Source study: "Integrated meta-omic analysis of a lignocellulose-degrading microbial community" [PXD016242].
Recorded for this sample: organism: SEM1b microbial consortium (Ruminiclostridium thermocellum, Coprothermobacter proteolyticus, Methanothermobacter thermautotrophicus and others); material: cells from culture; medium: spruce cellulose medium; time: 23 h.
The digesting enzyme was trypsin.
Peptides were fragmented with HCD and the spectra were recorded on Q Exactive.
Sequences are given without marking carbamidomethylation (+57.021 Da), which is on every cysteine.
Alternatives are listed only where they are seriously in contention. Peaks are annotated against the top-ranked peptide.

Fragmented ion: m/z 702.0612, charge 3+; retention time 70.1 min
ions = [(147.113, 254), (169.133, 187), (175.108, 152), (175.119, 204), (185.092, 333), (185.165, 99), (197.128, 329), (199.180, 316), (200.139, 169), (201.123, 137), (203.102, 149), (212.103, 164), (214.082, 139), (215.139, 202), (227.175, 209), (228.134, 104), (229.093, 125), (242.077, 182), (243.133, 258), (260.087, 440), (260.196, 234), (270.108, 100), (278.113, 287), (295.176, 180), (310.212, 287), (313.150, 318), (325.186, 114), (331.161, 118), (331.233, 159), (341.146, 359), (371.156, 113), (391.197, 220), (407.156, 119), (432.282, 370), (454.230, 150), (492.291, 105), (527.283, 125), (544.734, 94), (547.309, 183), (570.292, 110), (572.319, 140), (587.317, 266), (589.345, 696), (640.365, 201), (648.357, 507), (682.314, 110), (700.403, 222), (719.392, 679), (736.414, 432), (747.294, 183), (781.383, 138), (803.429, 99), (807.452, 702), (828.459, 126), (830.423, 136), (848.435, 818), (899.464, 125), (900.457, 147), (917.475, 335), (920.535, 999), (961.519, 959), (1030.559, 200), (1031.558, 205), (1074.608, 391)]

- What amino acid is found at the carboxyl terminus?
  That is lysine (K).

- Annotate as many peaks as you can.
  {"147.113": "y(1) +K", "260.196": "y(2) +L", "331.233": "y(3) +A", "432.282": "y(4) +T", "547.309": "y(5) +D", "648.357": "y(6) +T", "719.392": "y(7) +A", "848.435": "y(8) +E", "961.519": "y(9) +L", "1074.608": "y(10) +L", "203.102": "b(2) +TT", "331.161": "b(3) +Q", "527.283": "b(5) +PV", "640.365": "b(6) +L", "803.429": "b(7) +Y", "917.475": "b(8) +N", "1030.559": "b(9) +I", "830.423": "y(8)-18", "185.092": "b(2)-18", "313.150": "b(3)-18", "899.464": "b(8)-18", "175.108": "a(2)", "169.133": "internal PV-28", "197.128": "internal PV", "199.180": "internal IL-28", "200.139": "internal NI-28", "215.139": "internal LE-28", "227.175": "internal IL", "228.134": "internal NI", "243.133": "internal LE", "278.113": "internal YN", "310.212": "internal PVL", "325.186": "internal QPV", "391.197": "internal LYN", "587.317": "internal PVLYN", "700.403": "internal PVLYNI", "1031.558": "b(9) M+1"}

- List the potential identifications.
  TTQPVLYNILLEATDTALK, probability 0.99

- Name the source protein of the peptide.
  Beta sliding clamp (dnaN, B5Y6P1, Coprothermobacter proteolyticus), residues 25 to 43.

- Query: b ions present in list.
  b2, b3, b5, b6, b7, b8 and b9.